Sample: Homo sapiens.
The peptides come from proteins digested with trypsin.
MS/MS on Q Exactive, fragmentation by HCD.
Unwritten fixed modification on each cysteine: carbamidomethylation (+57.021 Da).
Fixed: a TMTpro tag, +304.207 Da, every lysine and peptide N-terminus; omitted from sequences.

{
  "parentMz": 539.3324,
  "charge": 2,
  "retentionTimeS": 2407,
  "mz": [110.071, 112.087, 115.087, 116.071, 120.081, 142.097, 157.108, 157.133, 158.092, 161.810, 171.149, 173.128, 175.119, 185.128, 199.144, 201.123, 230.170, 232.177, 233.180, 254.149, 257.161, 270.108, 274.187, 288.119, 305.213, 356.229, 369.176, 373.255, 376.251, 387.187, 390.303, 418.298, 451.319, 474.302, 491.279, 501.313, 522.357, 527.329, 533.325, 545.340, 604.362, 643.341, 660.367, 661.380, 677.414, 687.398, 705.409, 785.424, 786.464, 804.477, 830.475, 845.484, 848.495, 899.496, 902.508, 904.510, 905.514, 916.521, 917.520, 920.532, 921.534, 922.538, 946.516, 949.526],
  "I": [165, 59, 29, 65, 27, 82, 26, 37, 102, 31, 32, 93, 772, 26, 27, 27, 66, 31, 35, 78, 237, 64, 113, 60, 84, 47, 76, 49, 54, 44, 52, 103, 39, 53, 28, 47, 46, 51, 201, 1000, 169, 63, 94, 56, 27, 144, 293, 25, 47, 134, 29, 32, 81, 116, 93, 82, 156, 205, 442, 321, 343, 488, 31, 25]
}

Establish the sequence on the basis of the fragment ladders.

The precursor's neutral mass is 1076.650 Da, given m/z 539.3324 and charge 2+.

y ladder, read from the C-terminal end, beginning with water plus a proton (19.018):
y1 175.119: +156.101 = R
y2 274.187: +99.068 = V
y3 373.255: +99.068 = V
y4 474.302: +101.047 = T
y5 545.340: +71.038 = A
y6 660.367: +115.027 = D
Interval from the last y ion to the full peptide (MH+): 417.29 = L/I with the terminal +304.21

b ions: N-terminus first, starting mass one proton (1.007):
b1 418.298: +417.291 = L/I with the terminal +304.21
b2 533.325: +115.027 = D
b3 604.362: +71.037 = A
b4 705.409: +101.047 = T
b5 804.477: +99.068 = V
Subtract the last b ion from the whole peptide (MH+, less water): 255.17 = a gap (could be R + V, in either order)

It matches IDATVVR, which is 1076.651 Da by calculation. The steps do not tell L from I, so the letters chosen there are not shown by the ladders.

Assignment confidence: firm, 99%
Ion assignments:
545.340	y5
175.119	y1
705.409	b4
257.161	y2-NH3
533.325	b2
604.362	b3
687.398	b4-H2O
804.477	b5
274.187	y2
418.298	b1
158.092	y1-NH3
660.367	y6
173.128	int TV-CO
305.213	tag ion
270.108	int DAT-H2O
643.341	y6-NH3
288.119	int DAT
112.087	R-NH3 immonium
474.302	y4
390.303	a1
527.329	y5-H2O
373.255	y3
356.229	y3-NH3
786.464	b5-H2O
387.187	int DATV
171.149	int VV-CO
201.123	int TV
677.414	a4
199.144	int VV
157.108	y1-H2O